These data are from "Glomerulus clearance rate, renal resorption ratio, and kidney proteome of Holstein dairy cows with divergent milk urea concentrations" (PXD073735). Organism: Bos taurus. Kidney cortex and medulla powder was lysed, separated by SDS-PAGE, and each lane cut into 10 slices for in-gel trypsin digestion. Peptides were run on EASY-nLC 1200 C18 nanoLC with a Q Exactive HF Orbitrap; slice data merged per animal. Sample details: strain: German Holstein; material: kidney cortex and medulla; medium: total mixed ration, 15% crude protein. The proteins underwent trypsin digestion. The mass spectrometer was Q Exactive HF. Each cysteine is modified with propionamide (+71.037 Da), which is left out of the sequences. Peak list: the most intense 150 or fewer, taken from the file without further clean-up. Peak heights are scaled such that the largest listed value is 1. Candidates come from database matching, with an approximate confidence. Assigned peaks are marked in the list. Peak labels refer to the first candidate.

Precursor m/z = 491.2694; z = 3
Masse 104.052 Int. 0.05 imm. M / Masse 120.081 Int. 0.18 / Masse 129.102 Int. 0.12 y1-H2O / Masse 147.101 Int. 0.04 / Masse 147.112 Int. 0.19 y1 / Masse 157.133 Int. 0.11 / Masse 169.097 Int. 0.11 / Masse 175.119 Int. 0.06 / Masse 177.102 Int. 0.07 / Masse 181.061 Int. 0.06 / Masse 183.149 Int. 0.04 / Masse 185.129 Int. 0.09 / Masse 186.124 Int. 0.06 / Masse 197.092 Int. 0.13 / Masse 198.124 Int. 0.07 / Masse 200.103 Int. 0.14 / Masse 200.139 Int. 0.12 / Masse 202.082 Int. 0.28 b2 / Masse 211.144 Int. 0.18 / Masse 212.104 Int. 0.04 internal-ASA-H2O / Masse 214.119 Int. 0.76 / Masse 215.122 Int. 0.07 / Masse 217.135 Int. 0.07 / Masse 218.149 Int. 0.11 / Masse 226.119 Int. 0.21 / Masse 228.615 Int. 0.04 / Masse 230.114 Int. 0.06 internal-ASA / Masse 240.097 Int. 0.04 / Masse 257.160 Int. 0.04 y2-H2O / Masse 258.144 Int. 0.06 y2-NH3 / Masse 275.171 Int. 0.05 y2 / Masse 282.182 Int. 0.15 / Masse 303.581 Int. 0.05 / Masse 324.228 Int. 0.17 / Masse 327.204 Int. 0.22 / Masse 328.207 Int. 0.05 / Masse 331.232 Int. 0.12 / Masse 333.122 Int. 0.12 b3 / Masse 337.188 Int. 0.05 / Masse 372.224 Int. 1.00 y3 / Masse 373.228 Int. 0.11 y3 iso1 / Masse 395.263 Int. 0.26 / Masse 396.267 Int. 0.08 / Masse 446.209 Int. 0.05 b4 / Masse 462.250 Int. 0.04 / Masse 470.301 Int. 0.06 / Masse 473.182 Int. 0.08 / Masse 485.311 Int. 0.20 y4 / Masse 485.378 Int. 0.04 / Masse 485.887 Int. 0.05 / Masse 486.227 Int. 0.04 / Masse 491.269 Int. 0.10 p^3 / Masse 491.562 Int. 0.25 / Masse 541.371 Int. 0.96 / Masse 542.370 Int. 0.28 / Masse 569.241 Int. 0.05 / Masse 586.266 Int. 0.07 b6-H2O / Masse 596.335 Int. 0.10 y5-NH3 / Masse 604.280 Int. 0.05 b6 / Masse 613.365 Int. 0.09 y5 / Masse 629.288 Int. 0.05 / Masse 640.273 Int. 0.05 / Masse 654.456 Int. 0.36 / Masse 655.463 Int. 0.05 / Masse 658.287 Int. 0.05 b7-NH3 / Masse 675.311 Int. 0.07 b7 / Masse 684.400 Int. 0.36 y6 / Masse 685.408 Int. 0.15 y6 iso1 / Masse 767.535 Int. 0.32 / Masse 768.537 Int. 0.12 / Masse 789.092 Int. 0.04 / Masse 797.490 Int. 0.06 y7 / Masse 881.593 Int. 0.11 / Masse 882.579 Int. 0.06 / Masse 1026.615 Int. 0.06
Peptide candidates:
1. SNMIASALAQIPQK (confident, 98%)
PTMs: none | Formula: C63H110N18O20S | Calculated mass: 1470.7864 Da | Explained intensity: 33% | Cleavages seen: 11 of 13 | Protein: UDP-glucuronosyltransferase (MGC152010, A0A3Q1MKS1) | Species: Bos taurus | Precursor neutral mass: 1470.786 Da | Order not shown by the fragments: S1-N2, A5-S6